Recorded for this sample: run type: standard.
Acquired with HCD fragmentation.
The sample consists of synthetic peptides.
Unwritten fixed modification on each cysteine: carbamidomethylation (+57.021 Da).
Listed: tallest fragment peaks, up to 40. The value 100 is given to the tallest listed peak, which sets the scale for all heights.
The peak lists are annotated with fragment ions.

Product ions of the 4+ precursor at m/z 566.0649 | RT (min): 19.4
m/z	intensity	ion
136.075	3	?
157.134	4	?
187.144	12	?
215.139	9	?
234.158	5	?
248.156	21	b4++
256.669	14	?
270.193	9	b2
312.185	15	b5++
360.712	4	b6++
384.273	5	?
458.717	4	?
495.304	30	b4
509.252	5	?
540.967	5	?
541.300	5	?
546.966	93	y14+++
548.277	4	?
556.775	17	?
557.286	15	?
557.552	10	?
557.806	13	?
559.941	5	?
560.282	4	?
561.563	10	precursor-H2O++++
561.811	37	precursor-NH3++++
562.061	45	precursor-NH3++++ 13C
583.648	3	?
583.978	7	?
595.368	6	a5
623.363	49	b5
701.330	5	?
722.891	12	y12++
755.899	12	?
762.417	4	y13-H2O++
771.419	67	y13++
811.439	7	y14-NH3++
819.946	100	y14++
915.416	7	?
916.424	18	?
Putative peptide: RLPQQPPSEQRPHTAHLLR
Reliability: 0.90
Mass error: +0.2 ppm | Explained intensity: 73% | Cleavages seen: 5 of 18 | Precursor neutral mass: 2260.230 Da